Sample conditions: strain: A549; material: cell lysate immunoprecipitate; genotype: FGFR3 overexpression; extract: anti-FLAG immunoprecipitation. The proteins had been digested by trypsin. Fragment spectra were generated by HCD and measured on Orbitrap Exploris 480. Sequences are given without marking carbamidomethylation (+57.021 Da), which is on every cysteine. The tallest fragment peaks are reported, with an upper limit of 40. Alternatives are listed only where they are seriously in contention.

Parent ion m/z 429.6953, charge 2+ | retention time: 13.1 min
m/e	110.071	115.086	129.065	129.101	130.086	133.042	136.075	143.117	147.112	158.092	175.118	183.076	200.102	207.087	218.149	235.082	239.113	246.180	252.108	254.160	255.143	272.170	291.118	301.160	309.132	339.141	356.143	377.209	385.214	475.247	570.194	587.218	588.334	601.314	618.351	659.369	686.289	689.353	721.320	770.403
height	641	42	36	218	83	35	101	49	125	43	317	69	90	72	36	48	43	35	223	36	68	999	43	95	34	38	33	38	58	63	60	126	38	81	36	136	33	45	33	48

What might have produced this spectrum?
HNGYDPR
Match confidence: firm

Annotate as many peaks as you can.
110.071	imm H
136.075	imm Y
158.092	y1-NH3+
175.118	y1+
235.082	b2-NH3+
252.108	b2+
254.160	y2-H2O+
255.143	y2-NH3+
272.170	y2+
291.118	b3-H2O+
309.132	b3+
570.194	b5-NH3+
587.218	b5+
721.320	y6+

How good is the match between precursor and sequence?
The calculated m/z is 429.6963, so the error is -2.3 ppm.

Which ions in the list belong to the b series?
b2, b3 and b5.

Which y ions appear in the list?
y1, y2 and y6.